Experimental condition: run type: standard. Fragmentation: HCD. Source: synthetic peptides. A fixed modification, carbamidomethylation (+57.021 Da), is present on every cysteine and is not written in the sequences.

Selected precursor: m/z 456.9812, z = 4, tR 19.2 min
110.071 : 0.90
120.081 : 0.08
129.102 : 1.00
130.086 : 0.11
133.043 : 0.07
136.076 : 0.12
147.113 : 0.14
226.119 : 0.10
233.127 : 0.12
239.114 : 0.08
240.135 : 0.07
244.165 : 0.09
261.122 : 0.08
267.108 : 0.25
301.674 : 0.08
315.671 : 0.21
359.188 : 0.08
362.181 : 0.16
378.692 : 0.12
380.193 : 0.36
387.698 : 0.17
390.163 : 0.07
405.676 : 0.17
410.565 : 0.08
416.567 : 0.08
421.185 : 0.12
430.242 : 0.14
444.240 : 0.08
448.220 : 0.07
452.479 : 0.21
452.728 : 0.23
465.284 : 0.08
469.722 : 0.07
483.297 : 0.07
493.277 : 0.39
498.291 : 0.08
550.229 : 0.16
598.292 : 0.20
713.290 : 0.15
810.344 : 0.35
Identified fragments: 110.071 [immonium H], 129.102 [y1-H2O], 130.086 [y1-NH3], 133.043 [immonium C(cam)], 136.076 [immonium Y], 147.113 [y1], 233.127 [internal PY-CO], 239.114 [a2], 261.122 [internal PY], 267.108 [b2], 315.671 [b5++], 359.188 [b6++], 362.181 [b3-H2O], 378.692 [b7-H2O++], 380.193 [b3], 387.698 [b7++], 390.163 [internal PYE], 405.676 [y6++], 421.185 [y3], 444.240 [b8++], 452.479 [precursor-H2O++++], 452.728 [precursor-NH3++++], 465.284 [a4], 469.722 [y7++], 493.277 [b4], 550.229 [y4], 598.292 [y10++], 713.290 [y5], 810.344 [y6]
Top candidate: HEIIHSGIKPYECNK
How sure: 99%
Modified residues: only the fixed ones
Theoretical neutral mass: 1823.8989 Da
Precursor mass error: -1.7 ppm
Matched intensity: 87%
Bond coverage: 12 of 14
Neutral mass: 1823.896 Da